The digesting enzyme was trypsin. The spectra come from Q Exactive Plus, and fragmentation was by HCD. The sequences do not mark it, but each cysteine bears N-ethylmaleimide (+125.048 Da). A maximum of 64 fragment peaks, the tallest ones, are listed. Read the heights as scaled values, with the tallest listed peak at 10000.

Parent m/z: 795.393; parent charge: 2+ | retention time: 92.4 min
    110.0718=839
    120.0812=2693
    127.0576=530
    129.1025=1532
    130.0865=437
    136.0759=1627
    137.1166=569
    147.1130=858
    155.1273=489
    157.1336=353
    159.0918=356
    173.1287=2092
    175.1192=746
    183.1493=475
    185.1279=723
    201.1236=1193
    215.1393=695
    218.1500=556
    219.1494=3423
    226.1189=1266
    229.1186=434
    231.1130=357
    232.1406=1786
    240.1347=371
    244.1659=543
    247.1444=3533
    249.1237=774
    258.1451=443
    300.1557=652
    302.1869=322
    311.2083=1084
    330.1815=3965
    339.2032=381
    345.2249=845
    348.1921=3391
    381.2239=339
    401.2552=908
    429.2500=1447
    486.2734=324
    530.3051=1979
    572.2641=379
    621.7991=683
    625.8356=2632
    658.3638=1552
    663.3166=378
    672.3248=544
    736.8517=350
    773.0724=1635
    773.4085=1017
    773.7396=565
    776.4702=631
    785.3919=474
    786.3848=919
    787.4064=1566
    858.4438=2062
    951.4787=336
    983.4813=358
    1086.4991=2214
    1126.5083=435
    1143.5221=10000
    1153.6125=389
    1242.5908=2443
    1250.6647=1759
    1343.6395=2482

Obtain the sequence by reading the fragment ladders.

Neutral mass 1588.771 Da (precursor m/z 795.393, 2+).

y series, reading in from the C-terminus, initial value water plus a proton (19.018):
y1 175.1192: +156.1014 = R
y2 232.1406: +57.0214 = G
y3 345.2249: +113.0843 = L/I
y5 530.3051: +185.0802 = a gap consistent with A + N, or G + Q
y6 658.3638: +128.0587 = Q
y7 787.4064: +129.0426 = E
y8 858.4438: +71.0374 = A
y9 1086.4991: +228.0553 = C(+125.05)
y10 1143.5221: +57.0230 = G
y11 1242.5908: +99.0687 = V
y12 1343.6395: +101.0487 = T
Subtracting the last y ion from MH+: 246.14 = a gap consistent with F + V

b series | from N-terminus | start H+ (1.007):
b2 247.1444: +246.1371 = a gap consistent with F + V
b3 348.1921: +101.0477 = T

These singly charged ions give only part of the sequence: <246.1371>TVGCAEQ<185.0802>LGR. Any L could be I.

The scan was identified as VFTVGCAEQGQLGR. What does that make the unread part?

VF accounts for the 246.1371 gap (calc. 246.137).
GQ accounts for the 185.0802 gap (calc. 185.080).
Calculated mass 1588.767 Da; observed 1588.771 Da.

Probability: 0.99
Matched peaks: 175.1192 (y1) | 232.1406 (y2) | 345.2249 (y3) | 530.3051 (y5) | 658.3638 (y6) | 787.4064 (y7) | 858.4438 (y8) | 1086.4991 (y9) | 1143.5221 (y10) | 572.2641 (y10++) | 1242.5908 (y11) | 621.7991 (y11++) | 1343.6395 (y12) | 672.3248 (y12++) | 247.1444 (b2) | 348.1921 (b3) | 663.3166 (y12-H2O++) | 736.8517 (y13-H2O++) | 330.1815 (b3-H2O) | 429.2500 (b4-H2O) | 486.2734 (b5-H2O) | 219.1494 (a2) | 786.3848 (prec-H2O++) | 173.1287 (internal TV-CO) | 201.1236 (internal TV) | 231.1130 (internal FT-H2O) | 240.1347 (internal TVG-H2O) | 249.1237 (internal FT) | 258.1451 (internal TVG) | 120.0812 (imm. F)